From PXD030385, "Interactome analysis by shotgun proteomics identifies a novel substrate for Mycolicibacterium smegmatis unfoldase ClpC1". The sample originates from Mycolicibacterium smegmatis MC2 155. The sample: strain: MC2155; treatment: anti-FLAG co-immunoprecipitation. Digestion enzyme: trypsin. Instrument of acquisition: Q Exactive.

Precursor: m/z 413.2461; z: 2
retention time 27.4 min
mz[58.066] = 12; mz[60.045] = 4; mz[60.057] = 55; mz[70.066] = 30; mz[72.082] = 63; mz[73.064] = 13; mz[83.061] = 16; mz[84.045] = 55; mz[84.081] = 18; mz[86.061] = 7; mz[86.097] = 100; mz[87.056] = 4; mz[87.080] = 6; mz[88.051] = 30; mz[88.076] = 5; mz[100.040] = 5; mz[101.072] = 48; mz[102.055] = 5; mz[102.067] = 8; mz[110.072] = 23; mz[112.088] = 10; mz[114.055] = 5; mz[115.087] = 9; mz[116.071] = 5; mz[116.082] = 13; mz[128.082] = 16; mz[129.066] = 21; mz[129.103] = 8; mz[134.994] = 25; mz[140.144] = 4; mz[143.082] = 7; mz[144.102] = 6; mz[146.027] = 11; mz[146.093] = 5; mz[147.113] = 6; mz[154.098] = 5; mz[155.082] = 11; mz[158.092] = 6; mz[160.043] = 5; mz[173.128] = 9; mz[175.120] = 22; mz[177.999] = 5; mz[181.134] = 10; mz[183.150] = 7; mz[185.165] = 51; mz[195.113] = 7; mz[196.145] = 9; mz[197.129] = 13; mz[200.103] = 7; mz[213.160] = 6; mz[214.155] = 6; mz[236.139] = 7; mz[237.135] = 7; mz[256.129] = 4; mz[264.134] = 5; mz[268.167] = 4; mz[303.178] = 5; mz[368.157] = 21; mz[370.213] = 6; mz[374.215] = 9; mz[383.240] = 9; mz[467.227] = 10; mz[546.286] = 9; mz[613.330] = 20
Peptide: LVTEHVK
Conf.: 0.55
Other contenders: another sequence or form, probability 0.45
Observed mass: 824.478 Da
Annotated peaks: y1 147.113; y3 383.240; y5 613.330; b2 213.160; y1-H2O 129.103; a2 185.165; TEH internal 368.157; VTEH internal 467.227; imm V 72.082; imm E-H2O 84.045; imm K-NH3 84.081; imm L/I 86.097; imm E 102.055; imm H 110.072